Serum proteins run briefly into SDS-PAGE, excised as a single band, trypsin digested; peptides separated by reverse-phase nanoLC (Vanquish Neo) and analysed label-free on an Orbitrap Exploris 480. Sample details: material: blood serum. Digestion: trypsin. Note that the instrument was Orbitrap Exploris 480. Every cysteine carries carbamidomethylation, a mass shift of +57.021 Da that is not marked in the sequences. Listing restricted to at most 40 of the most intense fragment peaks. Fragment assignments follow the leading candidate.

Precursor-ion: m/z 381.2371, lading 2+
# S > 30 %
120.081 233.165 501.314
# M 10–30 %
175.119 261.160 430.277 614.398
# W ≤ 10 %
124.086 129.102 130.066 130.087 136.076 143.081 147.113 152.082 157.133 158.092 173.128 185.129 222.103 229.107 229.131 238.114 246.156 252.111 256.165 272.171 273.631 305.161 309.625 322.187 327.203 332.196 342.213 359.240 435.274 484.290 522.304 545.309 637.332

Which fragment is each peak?
| m/z | ion |
|---|---|
| 175.119 | y1 |
| 246.156 | y2 |
| 359.240 | y3 |
| 430.277 | y4 |
| 501.314 | y5 |
| 614.398 | y6 |
| 261.160 | b2 |
| 332.196 | b3 |
| 158.092 | y1-NH3 |
| 229.131 | y2-NH3 |
| 342.213 | y3-NH3 |
| 484.290 | y5-NH3 |
| 233.165 | a2 |
| 143.081 | int AA |
| 157.133 | int LA-CO |
| 185.129 | int LA |
| 256.165 | int LAA |
| 327.203 | int AALA |
| 120.081 | imm. F |

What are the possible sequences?
FLAALAR
Estimated confidence: firm

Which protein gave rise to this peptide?
MN-Alpha2 (A0A1L6V006), residues 130 to 136; number of other genes with the same peptide: 1.

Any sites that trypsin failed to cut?
Missed cleavages: none.

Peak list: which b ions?
b2 and b3.

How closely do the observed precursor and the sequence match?
Against the calculated m/z of 381.2371, the error is +0.1 ppm.